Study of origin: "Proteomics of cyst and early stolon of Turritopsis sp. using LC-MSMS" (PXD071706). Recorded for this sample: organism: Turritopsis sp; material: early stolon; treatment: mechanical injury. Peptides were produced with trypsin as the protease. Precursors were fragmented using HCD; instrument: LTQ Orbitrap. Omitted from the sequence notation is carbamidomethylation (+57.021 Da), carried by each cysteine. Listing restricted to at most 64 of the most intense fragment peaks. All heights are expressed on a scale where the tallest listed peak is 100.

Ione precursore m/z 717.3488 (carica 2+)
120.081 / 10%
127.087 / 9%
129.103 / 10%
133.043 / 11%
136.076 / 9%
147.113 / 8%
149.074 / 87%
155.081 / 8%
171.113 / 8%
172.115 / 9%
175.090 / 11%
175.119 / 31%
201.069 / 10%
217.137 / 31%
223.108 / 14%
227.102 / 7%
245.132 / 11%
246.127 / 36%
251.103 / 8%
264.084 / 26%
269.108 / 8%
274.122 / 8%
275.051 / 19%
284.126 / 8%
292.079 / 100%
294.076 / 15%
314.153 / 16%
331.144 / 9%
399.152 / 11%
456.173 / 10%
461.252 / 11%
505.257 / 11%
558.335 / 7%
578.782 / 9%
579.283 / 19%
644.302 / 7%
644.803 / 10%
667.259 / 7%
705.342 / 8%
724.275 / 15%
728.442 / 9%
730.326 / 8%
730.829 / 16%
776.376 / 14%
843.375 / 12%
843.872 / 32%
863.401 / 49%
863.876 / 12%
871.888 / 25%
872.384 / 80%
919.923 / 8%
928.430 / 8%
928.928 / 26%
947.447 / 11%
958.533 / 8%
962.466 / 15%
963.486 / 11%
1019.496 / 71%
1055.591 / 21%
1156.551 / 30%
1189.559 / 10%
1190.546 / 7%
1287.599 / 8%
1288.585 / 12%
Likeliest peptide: MLNQDEELWQK
Probability: 30%
Competing matches: another sequence or form, probability 70%
Precursor neutral mass: 1432.683 Da
Annotation: 217.137 a(2) | 461.252 y(3) | 947.447 y(7) | 245.132 b(2) | 1189.559 y(9) | 129.103 y(1)-18 | 147.113 y(1)